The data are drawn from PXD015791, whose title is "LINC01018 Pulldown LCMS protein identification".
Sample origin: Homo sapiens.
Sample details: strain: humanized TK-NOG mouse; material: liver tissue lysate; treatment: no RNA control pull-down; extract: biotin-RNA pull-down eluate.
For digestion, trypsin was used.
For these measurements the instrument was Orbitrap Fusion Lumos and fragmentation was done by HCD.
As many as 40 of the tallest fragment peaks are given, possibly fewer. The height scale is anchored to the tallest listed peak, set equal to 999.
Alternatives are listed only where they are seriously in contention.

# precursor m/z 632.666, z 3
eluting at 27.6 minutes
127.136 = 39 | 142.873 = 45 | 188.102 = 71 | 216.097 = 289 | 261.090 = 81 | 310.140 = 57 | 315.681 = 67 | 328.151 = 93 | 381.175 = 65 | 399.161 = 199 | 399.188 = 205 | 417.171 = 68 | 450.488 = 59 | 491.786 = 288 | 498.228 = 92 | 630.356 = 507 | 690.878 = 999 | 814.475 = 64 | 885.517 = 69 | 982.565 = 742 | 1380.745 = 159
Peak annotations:
630.356 y5
315.681 y5++
814.475 y7
885.517 y8
982.565 y9
491.786 y9++
1380.745 y13
690.878 y13++
216.097 b2
417.171 b4
399.161 b4-H2O
498.228 b5-H2O
188.102 a2
310.140 internal PET-H2O
328.151 internal PET
399.188 internal PETA
Likeliest peptide: NTNSVPETAPAAIPETKR
Confidence in the match: 0.90
Alternatives: n/a
Formula: C80H134N24O29 | Calculated monoisotopic mass: 1894.9749 Da | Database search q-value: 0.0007 | Protein match: Double-stranded RNA-specific adenosine deaminase (ADAR, P55265) | Position in protein: 368-385